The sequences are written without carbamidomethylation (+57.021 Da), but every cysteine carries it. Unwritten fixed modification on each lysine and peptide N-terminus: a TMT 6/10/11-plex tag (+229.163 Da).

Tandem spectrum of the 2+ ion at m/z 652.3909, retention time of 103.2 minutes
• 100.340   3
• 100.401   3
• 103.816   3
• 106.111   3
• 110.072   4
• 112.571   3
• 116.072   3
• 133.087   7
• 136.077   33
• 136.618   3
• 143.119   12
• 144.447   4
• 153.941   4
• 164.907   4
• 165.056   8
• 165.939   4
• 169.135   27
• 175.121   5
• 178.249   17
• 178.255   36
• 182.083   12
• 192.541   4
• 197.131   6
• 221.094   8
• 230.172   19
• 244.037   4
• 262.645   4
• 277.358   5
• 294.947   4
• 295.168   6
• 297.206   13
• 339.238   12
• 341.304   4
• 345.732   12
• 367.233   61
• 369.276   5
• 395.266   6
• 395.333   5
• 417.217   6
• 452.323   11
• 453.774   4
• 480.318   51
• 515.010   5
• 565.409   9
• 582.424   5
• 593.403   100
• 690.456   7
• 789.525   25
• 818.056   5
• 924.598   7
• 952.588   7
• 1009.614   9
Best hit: HILPVYGLY
Chance of being right: 0.99
Next best: nothing close
Chemical formula: C62[13C]4H99N12[15N]O14 | Monoisotopic mass: 1302.7539 Da | Error: +10.2 ppm | Explained intensity: 70% | Bond coverage: 8 of 8 | Measured neutral mass: 1302.767 Da | Residues the ladder does not order: none
Peak annotations:
  110.072 imm. H
  136.077 imm. Y
  169.135 internal PV-CO
  182.083 y1
  197.131 internal PV
  221.094 internal YG
  230.172 intact tag
  295.168 y2
  339.238 a1
  345.732 b4 2+
  367.233 b1
  395.266 b5 2+
  417.217 internal PVYG
  452.323 a2
  480.318 b2
  565.409 a3
  593.403 b3
  690.456 b4
  789.525 b5
  924.598 a6
  952.588 b6
  1009.614 b7

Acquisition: Biological source: Desulfitobacterium hafniense DCB-2. Experimental condition: strain: DCB-2; material: cells; extract: OFF-Gel peptide fraction; fraction: 09. Enzyme used for proteolysis: trypsin. Fragment spectra were generated by HCD and measured on Orbitrap Fusion Lumos.